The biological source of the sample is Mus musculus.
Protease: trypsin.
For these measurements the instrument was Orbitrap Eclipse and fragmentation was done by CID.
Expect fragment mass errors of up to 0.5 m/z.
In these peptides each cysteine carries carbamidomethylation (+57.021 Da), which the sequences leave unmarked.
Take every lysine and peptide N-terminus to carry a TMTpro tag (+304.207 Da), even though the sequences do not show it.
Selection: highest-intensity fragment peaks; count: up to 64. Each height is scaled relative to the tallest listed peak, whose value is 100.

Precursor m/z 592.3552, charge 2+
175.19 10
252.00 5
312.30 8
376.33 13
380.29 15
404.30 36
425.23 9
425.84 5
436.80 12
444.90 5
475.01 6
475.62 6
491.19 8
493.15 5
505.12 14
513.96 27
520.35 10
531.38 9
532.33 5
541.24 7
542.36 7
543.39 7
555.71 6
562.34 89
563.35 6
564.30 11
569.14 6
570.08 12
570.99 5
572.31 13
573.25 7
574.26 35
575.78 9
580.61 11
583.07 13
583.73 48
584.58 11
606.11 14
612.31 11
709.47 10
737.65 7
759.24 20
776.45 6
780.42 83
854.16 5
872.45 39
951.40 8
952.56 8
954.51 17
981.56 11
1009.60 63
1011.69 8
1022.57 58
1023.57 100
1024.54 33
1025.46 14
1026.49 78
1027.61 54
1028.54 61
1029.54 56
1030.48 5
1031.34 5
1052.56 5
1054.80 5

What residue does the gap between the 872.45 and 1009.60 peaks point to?
The observed gap, 137.15, agrees with the residue mass of histidine (H), 137.06.

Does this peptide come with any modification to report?
Modifications to report: none.

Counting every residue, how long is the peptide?
Its length is 7 residues.

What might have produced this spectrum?
VAHFIHR, 99%

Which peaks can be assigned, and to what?
  175.19 y1+
  312.30 y2+
  425.23 y3+
  572.31 y4+
  709.47 y5+
  780.42 y6+
  404.30 b1+
  612.31 b3+
  380.29 b4++
  872.45 b5+
  436.80 b5++
  1009.60 b6+
  376.33 a1+
  981.56 a6+
  583.73 parent-H2O++
  573.25 y4+ M+1